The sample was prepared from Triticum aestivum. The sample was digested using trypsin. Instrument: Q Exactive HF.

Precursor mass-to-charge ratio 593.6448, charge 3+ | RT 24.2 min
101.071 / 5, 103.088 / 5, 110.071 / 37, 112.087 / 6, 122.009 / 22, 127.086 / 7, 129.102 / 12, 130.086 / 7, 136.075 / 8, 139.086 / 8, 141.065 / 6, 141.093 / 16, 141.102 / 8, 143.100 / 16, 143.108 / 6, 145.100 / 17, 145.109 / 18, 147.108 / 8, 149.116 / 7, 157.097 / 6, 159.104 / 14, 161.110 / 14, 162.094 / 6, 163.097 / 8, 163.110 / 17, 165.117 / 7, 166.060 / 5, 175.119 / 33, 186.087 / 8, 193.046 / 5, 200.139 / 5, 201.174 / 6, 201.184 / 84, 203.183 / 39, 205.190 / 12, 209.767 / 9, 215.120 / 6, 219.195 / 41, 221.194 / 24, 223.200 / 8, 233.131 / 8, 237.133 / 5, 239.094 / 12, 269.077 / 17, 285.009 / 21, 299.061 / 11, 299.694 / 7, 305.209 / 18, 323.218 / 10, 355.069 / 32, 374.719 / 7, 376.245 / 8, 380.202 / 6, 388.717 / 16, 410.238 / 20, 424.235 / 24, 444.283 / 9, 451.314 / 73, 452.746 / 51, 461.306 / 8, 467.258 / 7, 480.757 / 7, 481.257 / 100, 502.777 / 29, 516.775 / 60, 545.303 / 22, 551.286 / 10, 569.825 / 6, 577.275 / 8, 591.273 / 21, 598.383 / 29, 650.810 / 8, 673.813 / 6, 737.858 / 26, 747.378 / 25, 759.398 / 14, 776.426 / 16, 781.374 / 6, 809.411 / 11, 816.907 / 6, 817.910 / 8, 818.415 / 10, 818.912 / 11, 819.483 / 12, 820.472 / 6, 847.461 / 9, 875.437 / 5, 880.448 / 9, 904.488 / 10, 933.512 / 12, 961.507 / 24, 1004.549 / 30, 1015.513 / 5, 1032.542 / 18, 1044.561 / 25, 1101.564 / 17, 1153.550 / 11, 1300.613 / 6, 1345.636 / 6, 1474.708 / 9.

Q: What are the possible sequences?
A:
1) [iTRAQ8plex]-RSGGGGAGGAC[Methylthio]FK[iTRAQ8plex] 99%

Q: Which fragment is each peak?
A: Imm-R-17 = 112.087, internal GGA = 186.087, y2^2+ = 299.694, cleaved tag = 305.209, b6-17^2+ = 380.202, b6^2+ = 388.717, b7^2+ = 424.235, y1 = 451.314, b8^2+ = 452.746, b9^2+ = 481.257, b10^2+ = 516.775, b11^2+ = 591.273, y2 = 598.383, y12-18^2+ = 650.810, y3 = 747.378, b6-17 = 759.398, b6 = 776.426, y4 = 818.415, b7 = 847.461, y5 = 875.437, b8 = 904.488, a9 = 933.512, b9 = 961.507, a10 = 1004.549, b10-17 = 1015.513, b10 = 1032.542

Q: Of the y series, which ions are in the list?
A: y1, y2, y3, y4 and y5.

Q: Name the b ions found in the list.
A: b6, b7, b8, b9, b10 and b11.

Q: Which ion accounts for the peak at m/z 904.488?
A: It is b8 at m/z 904.488: the first 8 residues (RSGGGGAG), charge 1+.

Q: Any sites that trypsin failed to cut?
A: The count is 1, after R1.